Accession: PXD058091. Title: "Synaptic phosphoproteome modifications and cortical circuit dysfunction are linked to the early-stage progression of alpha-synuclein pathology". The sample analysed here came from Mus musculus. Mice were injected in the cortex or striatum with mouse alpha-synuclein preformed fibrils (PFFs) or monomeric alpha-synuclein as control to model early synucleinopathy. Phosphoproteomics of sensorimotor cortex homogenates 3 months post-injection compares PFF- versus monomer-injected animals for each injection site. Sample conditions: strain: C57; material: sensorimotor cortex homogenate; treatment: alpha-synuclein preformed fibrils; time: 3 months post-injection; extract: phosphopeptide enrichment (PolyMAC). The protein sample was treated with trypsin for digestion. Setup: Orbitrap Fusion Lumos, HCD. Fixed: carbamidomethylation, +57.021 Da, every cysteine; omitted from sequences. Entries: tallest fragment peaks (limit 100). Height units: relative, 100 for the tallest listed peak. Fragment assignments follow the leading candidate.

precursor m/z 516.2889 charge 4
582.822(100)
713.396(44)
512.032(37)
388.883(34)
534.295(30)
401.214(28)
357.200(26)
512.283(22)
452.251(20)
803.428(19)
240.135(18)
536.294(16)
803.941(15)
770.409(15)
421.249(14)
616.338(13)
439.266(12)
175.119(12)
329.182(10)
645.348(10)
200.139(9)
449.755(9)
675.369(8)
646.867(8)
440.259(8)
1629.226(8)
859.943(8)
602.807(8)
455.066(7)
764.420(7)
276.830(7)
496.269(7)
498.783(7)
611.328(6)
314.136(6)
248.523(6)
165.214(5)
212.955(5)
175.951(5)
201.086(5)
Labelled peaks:
- y1, 175.12
- y3, 401.21
- y5, 616.34
- y6, 713.40
- y6 2+, 357.20
- y7 2+, 421.25
- y9 2+, 534.30
- y10 2+, 582.82
- y10 3+, 388.88
- y11 2+, 646.87
- y14 2+, 803.43
- y17 3+, 645.35
- b2, 200.14
- b7, 770.41
- b8 2+, 449.76
- b11 2+, 611.33
- b12 2+, 675.37
- y4-NH3, 512.28
- b4-H2O, 439.27
- b11-NH3 2+, 602.81
- prec-NH3 4+, 512.03
- EPS internal, 314.14
- AKE internal, 329.18
- EKPP internal, 452.25
Peptide call: KAKEPSEKPPEKPSKPER
Certainty: 99%
Modified residues: none | Chemical formula: C90H152N26O29 | Calculated monoisotopic mass: 2061.1219 Da | Share of listed intensity explained: 79% | Backbone bonds with an ion: 11 of 17 | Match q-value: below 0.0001 | Organism: Mus musculus | Neutral mass: 2061.126 Da | Order taken from the database: K3-E4, P5-E7, P10-E11, S14-K15, P16-E17